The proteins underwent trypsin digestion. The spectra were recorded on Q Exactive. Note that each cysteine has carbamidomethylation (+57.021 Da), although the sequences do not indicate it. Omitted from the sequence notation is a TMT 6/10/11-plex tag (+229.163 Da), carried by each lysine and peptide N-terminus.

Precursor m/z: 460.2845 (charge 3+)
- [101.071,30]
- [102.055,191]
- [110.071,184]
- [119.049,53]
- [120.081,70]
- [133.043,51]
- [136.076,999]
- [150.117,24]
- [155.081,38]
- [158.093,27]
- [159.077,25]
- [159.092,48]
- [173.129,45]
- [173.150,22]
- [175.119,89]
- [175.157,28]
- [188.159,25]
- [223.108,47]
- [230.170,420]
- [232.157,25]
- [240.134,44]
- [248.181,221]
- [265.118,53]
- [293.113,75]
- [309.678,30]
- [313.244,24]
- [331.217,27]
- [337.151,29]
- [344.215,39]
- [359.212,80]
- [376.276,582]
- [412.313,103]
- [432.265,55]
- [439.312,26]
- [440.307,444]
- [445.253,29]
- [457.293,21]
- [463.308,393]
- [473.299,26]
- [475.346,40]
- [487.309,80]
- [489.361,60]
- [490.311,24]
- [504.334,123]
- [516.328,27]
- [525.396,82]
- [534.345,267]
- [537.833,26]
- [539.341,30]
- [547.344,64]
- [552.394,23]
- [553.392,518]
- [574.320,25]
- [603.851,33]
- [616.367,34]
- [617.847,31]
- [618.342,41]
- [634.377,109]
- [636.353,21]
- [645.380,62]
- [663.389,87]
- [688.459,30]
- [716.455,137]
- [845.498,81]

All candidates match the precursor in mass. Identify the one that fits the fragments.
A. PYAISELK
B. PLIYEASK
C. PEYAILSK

B, which is PLIYEASK.

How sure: 0.99
Ion assignments:
  376.276 y1 +K
  463.308 y2 +S
  232.157 y2++
  534.345 y3 +A
  663.389 y4 +E
  440.307 b2 +PL
  553.392 b3 +I
  716.455 b4 +Y
  845.498 b5 +E
  645.380 y4-H2O
  412.313 a2
  525.396 a3
  688.459 a4
  159.077 int. AS
  265.118 int. YE-CO
  293.113 int. YE
  102.055 imm(E)
  136.076 imm(Y)
  230.170 cleaved tag